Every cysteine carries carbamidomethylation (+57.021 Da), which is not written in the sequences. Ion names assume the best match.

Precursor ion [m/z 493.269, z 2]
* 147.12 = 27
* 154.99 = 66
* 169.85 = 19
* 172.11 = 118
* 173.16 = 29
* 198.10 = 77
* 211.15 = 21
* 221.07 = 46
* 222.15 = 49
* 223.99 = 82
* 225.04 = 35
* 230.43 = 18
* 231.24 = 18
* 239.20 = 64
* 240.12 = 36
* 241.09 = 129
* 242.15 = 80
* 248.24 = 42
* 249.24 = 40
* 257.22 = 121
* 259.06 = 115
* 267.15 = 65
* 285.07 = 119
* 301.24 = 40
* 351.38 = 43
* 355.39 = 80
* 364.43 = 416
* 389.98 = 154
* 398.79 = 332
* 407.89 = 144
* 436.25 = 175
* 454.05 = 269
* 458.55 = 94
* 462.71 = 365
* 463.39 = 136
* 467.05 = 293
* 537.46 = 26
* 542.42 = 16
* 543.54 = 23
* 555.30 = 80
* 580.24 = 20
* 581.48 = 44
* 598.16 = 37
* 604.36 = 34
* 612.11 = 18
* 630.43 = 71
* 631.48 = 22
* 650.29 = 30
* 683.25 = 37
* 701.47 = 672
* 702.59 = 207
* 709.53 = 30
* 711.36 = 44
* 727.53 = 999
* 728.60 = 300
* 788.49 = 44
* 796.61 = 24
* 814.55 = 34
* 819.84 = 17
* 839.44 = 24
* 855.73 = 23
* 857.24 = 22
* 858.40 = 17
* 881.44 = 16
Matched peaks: nothing assigned
Call: not identified
Observed mass: 984.523 Da

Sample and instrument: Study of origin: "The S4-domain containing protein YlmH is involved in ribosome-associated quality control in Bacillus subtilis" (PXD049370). In terms of species, the sample is from Bacillus subtilis subsp. subtilis str. 168. Conditions of this sample: strain: 168; material: cells; medium: LB; extract: anti-FLAG affinity pull-down, in-gel tryptic digest. Enzymatic digestion was performed using trypsin. Instrument: Q Exactive Plus. Fragments were measured at unit resolution, so match them within 0.5 m/z.